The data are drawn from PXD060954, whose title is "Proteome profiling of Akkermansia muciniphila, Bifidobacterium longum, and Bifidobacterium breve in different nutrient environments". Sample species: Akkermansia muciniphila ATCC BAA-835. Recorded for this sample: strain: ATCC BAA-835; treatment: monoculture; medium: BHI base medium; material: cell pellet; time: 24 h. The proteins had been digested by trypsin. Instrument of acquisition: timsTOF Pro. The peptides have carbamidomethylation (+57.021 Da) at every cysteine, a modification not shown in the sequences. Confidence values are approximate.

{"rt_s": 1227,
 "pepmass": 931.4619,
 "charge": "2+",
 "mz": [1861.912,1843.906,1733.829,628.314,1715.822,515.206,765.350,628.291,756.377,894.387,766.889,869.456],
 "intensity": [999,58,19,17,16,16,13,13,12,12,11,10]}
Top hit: DVDNALHEVIQTWGHK
Certainty: probable
Runners-up: none close
Modifications: none
Calculated mass: 1860.9119 Da
Mass error: -1.4 ppm
Intensity explained: 94%
Cleavages seen: 9 of 15
Protein's organism: Akkermansia muciniphila
Precursor neutral mass: 1860.909 Da
Fragment ions: [(515.206, "b5"), (628.291, "b6"), (628.314, "y5"), (756.377, "y6"), (765.350, "b7"), (766.889, "y13(2+)"), (869.456, "y7"), (894.387, "b8"), (1715.822, "b15"), (1861.912, "precursor")]